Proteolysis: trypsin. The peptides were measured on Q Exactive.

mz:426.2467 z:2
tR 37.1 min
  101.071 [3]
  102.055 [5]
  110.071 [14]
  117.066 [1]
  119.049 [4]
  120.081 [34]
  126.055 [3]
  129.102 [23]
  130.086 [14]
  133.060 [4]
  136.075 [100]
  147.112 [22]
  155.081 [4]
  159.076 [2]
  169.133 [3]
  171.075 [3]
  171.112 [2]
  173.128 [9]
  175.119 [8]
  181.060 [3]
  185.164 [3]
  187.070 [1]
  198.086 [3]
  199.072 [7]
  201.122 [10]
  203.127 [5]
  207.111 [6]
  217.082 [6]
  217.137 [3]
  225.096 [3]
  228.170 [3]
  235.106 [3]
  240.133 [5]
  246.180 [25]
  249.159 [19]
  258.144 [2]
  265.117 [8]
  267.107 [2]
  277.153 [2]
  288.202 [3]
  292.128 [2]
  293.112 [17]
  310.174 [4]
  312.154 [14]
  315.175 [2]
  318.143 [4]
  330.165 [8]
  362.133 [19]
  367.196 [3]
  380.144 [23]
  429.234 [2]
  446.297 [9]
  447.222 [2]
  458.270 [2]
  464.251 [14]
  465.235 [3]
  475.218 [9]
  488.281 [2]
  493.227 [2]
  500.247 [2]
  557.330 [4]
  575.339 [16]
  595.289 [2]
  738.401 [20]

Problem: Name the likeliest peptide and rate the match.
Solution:
1) IYESIVK (prob. 0.99)

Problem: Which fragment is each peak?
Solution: imm E = 102.055, y(1)-H2O = 129.102, y(1)-NH3 = 130.086, imm Y = 136.075, y(1) = 147.112, internal SI-CO = 173.128, internal ES-H2O = 199.072, internal SI = 201.122, internal ES = 217.082, y(2)-H2O = 228.170, y(2) = 246.180, a(2) = 249.159, internal YE-CO = 265.117, b(2) = 277.153, internal YE = 293.112, internal ESI-H2O = 312.154, internal ESI = 330.165, internal YES-H2O = 362.133, internal YES = 380.144, internal ESIV = 429.234, y(4) = 446.297, a(4) = 465.235, b(4)-H2O = 475.218, b(4) = 493.227, y(5)-H2O = 557.330, y(5) = 575.339, y(6) = 738.401
Likely interfering peptide: GSIMPGYK [z=2] - b(3) = 258.144, y(2) = 310.174, y(3) = 367.196, y(4) = 464.251, y(5) = 595.289